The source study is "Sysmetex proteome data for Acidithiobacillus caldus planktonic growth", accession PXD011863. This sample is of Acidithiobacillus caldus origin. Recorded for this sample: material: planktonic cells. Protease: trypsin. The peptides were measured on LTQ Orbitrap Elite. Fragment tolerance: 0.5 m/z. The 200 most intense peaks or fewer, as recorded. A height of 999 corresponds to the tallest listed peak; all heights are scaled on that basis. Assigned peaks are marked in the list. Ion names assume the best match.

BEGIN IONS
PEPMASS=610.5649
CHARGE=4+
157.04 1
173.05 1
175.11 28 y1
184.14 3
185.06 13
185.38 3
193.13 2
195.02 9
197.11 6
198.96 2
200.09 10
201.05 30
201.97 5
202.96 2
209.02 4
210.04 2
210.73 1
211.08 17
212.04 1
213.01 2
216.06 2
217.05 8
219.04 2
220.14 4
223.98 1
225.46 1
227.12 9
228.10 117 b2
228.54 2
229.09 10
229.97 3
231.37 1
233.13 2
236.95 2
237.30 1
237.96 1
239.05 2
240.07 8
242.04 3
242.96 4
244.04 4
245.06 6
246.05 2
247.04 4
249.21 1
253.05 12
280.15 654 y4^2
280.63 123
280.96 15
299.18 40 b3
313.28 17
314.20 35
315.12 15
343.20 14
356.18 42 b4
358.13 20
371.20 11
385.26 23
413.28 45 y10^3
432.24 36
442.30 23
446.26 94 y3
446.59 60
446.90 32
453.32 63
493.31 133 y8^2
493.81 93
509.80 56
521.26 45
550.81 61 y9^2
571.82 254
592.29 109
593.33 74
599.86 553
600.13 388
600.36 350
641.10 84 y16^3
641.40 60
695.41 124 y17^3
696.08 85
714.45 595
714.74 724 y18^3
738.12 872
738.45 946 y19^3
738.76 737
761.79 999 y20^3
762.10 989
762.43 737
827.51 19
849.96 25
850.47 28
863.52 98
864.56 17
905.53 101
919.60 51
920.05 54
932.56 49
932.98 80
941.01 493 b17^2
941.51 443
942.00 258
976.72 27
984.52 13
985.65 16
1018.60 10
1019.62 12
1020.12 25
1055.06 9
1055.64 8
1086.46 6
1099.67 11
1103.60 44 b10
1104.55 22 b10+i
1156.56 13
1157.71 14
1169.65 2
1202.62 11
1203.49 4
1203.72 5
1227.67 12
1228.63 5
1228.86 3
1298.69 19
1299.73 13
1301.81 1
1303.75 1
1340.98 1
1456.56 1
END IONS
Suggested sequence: (carb)-LAAGYEAIRDVHDLPTDLRDR
Conf.: weak
Other contenders: nothing close
Observed mass: 2438.230 Da